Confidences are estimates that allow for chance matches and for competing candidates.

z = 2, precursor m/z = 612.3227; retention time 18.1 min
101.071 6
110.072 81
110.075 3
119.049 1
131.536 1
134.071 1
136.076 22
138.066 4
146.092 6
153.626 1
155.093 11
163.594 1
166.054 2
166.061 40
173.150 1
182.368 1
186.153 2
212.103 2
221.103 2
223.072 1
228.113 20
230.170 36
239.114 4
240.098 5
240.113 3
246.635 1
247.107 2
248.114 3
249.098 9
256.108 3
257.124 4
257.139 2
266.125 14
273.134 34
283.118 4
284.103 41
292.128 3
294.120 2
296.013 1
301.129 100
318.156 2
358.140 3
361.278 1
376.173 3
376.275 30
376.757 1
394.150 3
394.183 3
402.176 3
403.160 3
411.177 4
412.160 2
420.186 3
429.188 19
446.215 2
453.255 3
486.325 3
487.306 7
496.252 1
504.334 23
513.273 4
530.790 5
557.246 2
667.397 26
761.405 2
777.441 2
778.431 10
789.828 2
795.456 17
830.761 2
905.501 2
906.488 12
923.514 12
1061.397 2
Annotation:
mz,ion
101.071,Q immonium
110.072,H immonium
136.076,Y immonium
230.170,cleaved tag
257.124,int QQ
266.125,int HQ
273.134,a2
283.118,b2-H2O
292.128,int QY
301.129,b2
376.275,y1
394.183,int HQQ
411.177,b3-H2O
412.160,b3-NH3
420.186,int QQY
429.188,b3
486.325,y2-H2O
487.306,y2-NH3
504.334,y2
530.790,y6^2
557.246,b4
667.397,y3
777.441,y4-H2O
778.431,y4-NH3
795.456,y4
906.488,y5-NH3
923.514,y5
Sequence: YHQQYQK(tmt) (prob. 0.99)
Precursor mass error: +0.9 ppm | Backbone bonds with an ion: 6 of 6 | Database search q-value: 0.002 | Protein match: Nebulin-related-anchoring protein (NRAP, G1T0G9) | Protein positions: 264-270 | Taxon: Oryctolagus cuniculus | Neutral mass: 1222.631 Da | Residues whose order the peaks leave open: none

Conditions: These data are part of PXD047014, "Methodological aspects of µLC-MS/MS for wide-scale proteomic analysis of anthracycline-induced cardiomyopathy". The sample analysed here came from Oryctolagus cuniculus. Recorded for this sample: strain: New Zealand White; material: left ventricular myocardium; tmt channels: daunorubicin-treated and saline control, 3 animals each. Digestion enzyme: trypsin. Spectra from Q Exactive, fragmentation method HCD.